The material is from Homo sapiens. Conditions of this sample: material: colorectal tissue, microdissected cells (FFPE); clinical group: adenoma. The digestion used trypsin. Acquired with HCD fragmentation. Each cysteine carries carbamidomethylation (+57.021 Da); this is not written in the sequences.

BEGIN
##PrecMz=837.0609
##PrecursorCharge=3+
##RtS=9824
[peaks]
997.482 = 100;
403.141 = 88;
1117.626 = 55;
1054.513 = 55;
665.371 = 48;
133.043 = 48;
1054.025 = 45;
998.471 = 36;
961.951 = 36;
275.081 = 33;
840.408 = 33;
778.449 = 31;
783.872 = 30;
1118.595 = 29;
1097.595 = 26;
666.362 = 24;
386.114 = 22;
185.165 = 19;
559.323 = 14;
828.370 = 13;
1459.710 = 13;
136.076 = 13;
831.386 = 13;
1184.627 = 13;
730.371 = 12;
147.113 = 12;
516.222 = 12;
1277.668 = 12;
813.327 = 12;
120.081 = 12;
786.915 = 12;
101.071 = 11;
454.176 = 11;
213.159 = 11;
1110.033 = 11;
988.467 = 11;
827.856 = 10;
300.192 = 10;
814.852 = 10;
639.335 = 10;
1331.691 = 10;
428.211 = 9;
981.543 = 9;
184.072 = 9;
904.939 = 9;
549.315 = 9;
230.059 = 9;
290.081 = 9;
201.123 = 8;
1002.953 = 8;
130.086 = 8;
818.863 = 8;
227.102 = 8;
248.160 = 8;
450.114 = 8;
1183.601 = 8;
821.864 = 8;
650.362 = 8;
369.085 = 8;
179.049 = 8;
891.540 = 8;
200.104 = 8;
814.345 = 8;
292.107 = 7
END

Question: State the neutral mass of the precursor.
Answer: Using (m/z − 1.00728) × 3, the mass is 2508.161 Da.

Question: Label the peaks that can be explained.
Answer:
ion	m/z
y1	147.11
y6	665.37
y7	778.45
y8	891.54
y10	1117.63
y10²⁺	559.32
y11	1277.67
y11²⁺	639.34
y13²⁺	783.87
y14²⁺	840.41
y15²⁺	904.94
y16²⁺	961.95
y17²⁺	997.48
y18²⁺	1054.03
b2	275.08
b3	403.14
b4	516.22
y1-NH3	130.09
y17-H2O²⁺	988.47
b3-NH3	386.11
b7-NH3	813.33
a1	133.04
prec-NH3³⁺	831.39
internal PE	227.10
internal CE	290.08
internal IANE	428.21
internal CEC	450.11
Q immonium	101.07
F immonium	120.08

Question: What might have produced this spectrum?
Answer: CNQIANELCECPELLGSAFRK
How sure: 0.99